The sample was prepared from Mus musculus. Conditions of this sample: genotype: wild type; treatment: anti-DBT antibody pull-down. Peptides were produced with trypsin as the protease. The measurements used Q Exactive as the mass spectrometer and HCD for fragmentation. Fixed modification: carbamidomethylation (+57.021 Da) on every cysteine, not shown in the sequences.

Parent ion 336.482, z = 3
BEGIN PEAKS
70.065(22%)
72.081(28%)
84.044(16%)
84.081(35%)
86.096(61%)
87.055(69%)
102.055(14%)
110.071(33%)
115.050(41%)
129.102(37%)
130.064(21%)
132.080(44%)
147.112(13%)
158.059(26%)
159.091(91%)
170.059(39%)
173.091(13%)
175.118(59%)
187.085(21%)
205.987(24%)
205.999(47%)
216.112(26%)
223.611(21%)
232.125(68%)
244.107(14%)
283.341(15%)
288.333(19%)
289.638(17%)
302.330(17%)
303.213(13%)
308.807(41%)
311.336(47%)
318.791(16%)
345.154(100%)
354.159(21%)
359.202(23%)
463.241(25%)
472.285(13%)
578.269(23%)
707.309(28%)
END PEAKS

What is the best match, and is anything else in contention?
GGWEDCKR 99%

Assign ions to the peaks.
- imm E-H2O, 84.044
- imm K-NH3, 84.081
- a2, 87.055
- imm E, 102.055
- b2, 115.050
- imm W, 159.091
- y1, 175.118
- int. GW-CO, 216.112
- y3-NH3^2, 223.611
- y3^2, 232.125
- int. GW, 244.107
- y4^2, 289.638
- y2, 303.213
- y5-H2O^2, 345.154
- y5^2, 354.159
- y3, 463.241
- y4, 578.269
- y5, 707.309

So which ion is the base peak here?
The ion observed at m/z 345.154 is y5-H2O^2. It represents the last 5 residues (EDCKR), charge 2+ after loss of water.

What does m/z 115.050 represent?
The identity of the m/z 115.050 peak is b2: the first 2 residues (GG), charge 1+.

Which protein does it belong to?
Trinucleotide repeat-containing gene 6B protein (Tnrc6b, Q8BKI2), residues 832 to 839.

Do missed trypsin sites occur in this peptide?
Missed after K7; count 1.